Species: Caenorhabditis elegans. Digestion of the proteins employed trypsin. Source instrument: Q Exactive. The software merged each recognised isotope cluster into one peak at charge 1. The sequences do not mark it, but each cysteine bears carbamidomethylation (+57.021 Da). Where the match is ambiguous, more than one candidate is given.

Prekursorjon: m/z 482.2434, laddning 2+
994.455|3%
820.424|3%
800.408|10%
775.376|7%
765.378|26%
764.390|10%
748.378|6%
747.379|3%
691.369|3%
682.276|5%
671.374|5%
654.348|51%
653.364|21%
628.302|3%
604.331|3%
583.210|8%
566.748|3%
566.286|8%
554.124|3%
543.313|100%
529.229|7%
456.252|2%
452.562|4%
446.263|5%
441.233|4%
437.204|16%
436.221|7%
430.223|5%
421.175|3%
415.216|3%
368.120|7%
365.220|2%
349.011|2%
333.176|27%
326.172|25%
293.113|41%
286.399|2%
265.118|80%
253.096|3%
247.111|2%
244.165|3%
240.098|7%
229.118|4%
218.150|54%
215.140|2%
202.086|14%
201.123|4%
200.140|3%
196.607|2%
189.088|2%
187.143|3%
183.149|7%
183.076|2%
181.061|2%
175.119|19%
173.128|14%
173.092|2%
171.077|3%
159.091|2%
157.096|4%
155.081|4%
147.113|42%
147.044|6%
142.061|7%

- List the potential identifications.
  YEQPIDAK, confident, 99%

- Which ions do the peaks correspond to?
  - y5, 543.313
- a2, 265.118
- y2, 218.150
- y6-NH3, 654.348
- y1, 147.113
- b2, 293.113
- y3, 333.176
- int PID, 326.172
- y6-H2O, 653.364
- y7, 800.408
- y4, 446.263
- y6, 671.374
- int ID, 229.118
- y2-NH3, 201.123
- y2-H2O, 200.140
- b3, 421.175

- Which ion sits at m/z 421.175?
  m/z 421.175: b3, the first 3 residues (YEQ), charge 1+.

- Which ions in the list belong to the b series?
  b2 and b3.